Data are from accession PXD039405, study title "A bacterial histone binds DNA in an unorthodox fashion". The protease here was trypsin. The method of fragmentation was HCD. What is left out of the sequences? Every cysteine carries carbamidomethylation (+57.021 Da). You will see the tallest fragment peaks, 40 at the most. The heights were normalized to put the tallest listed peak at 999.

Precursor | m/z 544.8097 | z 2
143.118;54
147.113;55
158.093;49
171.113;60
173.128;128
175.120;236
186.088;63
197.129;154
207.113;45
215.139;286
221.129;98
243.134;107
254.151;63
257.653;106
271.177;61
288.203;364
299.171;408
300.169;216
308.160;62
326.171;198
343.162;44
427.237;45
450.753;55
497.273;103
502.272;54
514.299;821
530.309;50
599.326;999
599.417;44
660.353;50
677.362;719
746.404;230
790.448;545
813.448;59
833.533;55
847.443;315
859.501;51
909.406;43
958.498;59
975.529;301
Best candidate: LGQLYPEIR, 0.99
Mods: none | Intensity explained: 59% | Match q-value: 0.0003 | Order not shown by the fragments: P6-E7
Assignments:
143.118;54 <a2>
147.113;55 <none>
158.093;49 <y1-17>
171.113;60 <b2>
173.128;128 <none>
175.120;236 <y1>
186.088;63 <int GQ>
197.129;154 <none>
207.113;45 <none>
215.139;286 <int EI-28>
221.129;98 <none>
243.134;107 <int EI>
254.151;63 <none>
257.653;106 <y4^2+>
271.177;61 <a3>
288.203;364 <y2>
299.171;408 <b3>
300.169;216 <none>
308.160;62 <none>
326.171;198 <none>
343.162;44 <none>
427.237;45 <none>
450.753;55 <y7-18^2+>
497.273;103 <y4-17>
502.272;54 <none>
514.299;821 <y4>
530.309;50 <none>
599.326;999 <none>
599.417;44 <none>
660.353;50 <none>
677.362;719 <y5>
746.404;230 <none>
790.448;545 <y6>
813.448;59 <none>
833.533;55 <none>
847.443;315 <none>
859.501;51 <none>
909.406;43 <none>
958.498;59 <y8-17>
975.529;301 <y8>